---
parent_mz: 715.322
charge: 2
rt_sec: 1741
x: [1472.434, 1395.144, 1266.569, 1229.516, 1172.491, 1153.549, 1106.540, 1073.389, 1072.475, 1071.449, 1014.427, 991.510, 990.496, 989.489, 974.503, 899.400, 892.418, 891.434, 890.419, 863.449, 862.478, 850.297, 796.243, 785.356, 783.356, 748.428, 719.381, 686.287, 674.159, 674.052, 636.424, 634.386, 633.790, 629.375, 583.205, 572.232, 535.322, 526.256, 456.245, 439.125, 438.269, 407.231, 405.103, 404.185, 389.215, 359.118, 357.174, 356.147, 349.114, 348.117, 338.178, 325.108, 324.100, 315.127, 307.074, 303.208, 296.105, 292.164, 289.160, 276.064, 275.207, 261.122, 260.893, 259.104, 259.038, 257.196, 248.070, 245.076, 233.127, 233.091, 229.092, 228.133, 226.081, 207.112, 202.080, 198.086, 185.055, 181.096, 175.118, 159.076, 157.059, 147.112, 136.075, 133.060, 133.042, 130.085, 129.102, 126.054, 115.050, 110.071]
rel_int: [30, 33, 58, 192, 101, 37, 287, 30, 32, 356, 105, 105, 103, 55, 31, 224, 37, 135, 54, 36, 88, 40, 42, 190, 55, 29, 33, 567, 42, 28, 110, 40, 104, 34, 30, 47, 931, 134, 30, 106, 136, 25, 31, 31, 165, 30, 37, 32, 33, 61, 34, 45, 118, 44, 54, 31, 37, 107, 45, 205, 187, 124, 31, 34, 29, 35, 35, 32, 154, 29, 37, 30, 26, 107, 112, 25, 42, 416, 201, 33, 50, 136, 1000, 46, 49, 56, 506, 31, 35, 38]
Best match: YC(+57.02)DENNVPYKK
Reliability: 99%
Formula: C62H92N16O21S | Calculated monoisotopic mass: 1428.6344 Da | Explained intensity: 44% | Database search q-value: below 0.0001 | Source protein: L-2-hydroxyglutarate dehydrogenase, mitochondrial (MEDL_41068, A0A8S3TBA5) | Protein positions: 63-73 | Species: Mytilus edulis | Order not shown by the fragments: none
Assigned peaks: 129.102 y1-H2O, 130.085 y1-NH3, 133.042 immonium C(cam), 136.075 immonium Y, 147.112 y1, 257.196 y2-H2O, 275.207 y2, 296.105 a2, 324.100 b2, 359.118 int. DEN, 389.215 int. PYK, 405.103 int. C(+57.02)DE, 438.269 y3, 439.125 b3, 535.322 y4, 633.790 y10^2, 634.386 y5, 748.428 y6, 796.243 b6, 862.478 y7, 974.503 y8-NH3, 991.510 y8, 1106.540 y9, 1266.569 y10
Probable second peptide in the scan: SNGTGDNVC(+57.02)STYR, 2+, precursor 715.80. Ions: 175.118 y1, 202.080 b2, 259.104 b3, 338.178 y2, 526.256 y4, 686.287 y5, 785.356 y6, 899.400 y7, 1014.427 y8, 1071.449 y9, 1172.491 y10, 1229.516 y11

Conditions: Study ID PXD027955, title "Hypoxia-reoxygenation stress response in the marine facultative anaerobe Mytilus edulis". The sample was taken from Mytilus edulis. Sample details: material: digestive gland mitochondria; extract: phosphoprotein enrichment; treatment: normoxic control. Digestion was done with trypsin. Analysis was carried out on Q Exactive.